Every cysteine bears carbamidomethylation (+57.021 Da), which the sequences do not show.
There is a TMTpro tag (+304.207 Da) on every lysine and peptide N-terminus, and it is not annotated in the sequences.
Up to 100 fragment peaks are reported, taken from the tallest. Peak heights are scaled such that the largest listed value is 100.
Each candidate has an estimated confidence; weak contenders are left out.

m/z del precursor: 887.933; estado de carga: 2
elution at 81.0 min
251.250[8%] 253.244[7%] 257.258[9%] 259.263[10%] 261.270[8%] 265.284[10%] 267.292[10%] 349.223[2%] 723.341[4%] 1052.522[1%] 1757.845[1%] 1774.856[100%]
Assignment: MSSEVVDSNPYSR (confidence 0.60)
Fragment matches: 723.341 (y6) | 1052.522 (b7) | 1774.856 (p)

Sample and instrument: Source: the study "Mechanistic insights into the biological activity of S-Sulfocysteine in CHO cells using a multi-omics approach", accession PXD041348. Sample organism: Cricetulus griseus. Sample conditions: run type: fraction series; strain: CHO-K1 GS; material: cells; extract: tryptic peptides, high pH reversed-phase fraction; fraction: fraction 2. The protease here was trypsin. Which instrument? timsTOF Pro.